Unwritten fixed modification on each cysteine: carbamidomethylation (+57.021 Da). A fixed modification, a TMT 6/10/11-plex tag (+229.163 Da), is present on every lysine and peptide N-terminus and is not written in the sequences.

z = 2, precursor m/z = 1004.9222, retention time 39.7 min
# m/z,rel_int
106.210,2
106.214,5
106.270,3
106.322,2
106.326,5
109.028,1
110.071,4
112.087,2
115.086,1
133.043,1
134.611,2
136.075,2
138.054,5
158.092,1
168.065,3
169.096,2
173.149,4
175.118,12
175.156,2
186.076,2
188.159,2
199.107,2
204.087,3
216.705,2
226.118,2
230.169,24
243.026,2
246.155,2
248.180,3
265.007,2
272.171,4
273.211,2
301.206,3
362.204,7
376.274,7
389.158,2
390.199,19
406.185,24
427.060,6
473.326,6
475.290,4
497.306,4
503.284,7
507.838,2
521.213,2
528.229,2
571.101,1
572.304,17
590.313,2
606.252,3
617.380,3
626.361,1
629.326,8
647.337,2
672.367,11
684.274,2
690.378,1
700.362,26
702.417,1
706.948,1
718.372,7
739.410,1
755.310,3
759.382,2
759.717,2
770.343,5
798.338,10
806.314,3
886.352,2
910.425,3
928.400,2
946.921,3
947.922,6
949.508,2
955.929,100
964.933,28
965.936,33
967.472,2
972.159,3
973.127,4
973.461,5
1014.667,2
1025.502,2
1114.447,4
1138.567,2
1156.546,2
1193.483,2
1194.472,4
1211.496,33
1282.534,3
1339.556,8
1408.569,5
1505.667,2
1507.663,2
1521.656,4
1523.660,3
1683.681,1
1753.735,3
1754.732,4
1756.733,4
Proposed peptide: CLS(ph)GAPPMMAYDCAR [near certain]
PTMs: phosphorylation on S3
Molecular formula: C77[13C]4H131N21[15N]O27PS4
Theoretical neutral mass: 2007.8279 Da
Bonds covered: 13 of 14
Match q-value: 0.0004
Measured neutral mass: 2007.830 Da
Order not fixed by the main ion series: P7-M8
Peak annotations:
- precursor-H3PO4^2, 955.929
- y10, 1211.496
- b5-H3PO4, 700.362
- whole tag, 230.169
- y3, 406.185
- b1, 390.199
- b3-H3PO4, 572.304
- y1, 175.118
- b5, 798.338
- b4-H3PO4, 629.326
- y12, 1339.556
- a1, 362.204
- b2, 503.284
- y13-H3PO4, 1408.569
- a5, 770.343
- y9, 1114.447
- a2, 475.290
- y14-H3PO4, 1521.656
- y10-NH3, 1194.472
- y10^2, 606.252
- y6, 755.310
- y11, 1282.534
- int PPMMA, 528.229
- y4, 521.213
- immonium Y, 136.075
- y7, 886.352
- b12-H3PO4, 1505.667
- int GAP, 226.118
- y3-NH3, 389.158
- y10-H2O, 1193.483
- b8-H3PO4, 1025.502
- immonium R-NH3, 112.087
- y2, 246.155
- b9-H3PO4, 1156.546
- y5, 684.274
- int AP, 169.096
- y1-NH3, 158.092
- immonium C(cam), 133.043

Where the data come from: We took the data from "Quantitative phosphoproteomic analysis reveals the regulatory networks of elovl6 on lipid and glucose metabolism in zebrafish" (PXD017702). Sample species: Danio rerio. The sample: material: liver; extract: IMAC phosphopeptide enrichment; tmt mix: wild type and elovl6 knockout livers. Cleaved with trypsin. Precursors were fragmented using HCD; instrument: Q Exactive Plus.